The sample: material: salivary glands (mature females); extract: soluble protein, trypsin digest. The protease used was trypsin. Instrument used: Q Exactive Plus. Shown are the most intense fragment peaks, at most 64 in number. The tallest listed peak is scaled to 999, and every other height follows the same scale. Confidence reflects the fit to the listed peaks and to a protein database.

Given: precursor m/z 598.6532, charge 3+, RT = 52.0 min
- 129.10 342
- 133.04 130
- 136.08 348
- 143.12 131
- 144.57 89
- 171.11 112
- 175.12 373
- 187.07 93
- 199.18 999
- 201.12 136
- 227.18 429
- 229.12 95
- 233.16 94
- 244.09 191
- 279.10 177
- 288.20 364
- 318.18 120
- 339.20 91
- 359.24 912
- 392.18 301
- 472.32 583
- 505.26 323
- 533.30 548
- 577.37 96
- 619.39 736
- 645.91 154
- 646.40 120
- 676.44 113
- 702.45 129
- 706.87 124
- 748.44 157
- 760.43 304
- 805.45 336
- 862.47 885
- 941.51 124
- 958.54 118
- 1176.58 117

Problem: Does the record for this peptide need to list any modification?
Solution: No, there is none to report.

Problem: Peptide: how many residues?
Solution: 16 amino acid residues.

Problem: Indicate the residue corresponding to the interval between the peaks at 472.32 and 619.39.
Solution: gap=147.07; residue=phenylalanine (F); residue mass=147.07

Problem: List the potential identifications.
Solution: LIYDLADQGGEFLALR, almost certain, 99%

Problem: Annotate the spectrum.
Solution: 175.12 y1 +R, 288.20 y2 +L, 359.24 y3 +A, 472.32 y4 +L, 619.39 y5 +F, 748.44 y6 +E, 805.45 y7 +G, 862.47 y8 +G, 227.18 b2 +LI, 505.26 b4 +YD, 199.18 a2, 187.07 AD internal, 201.12 DL-CO internal, 229.12 DL internal, 244.09 DQ internal, 279.10 YD internal, 392.18 IYD internal, 136.08 Y immonium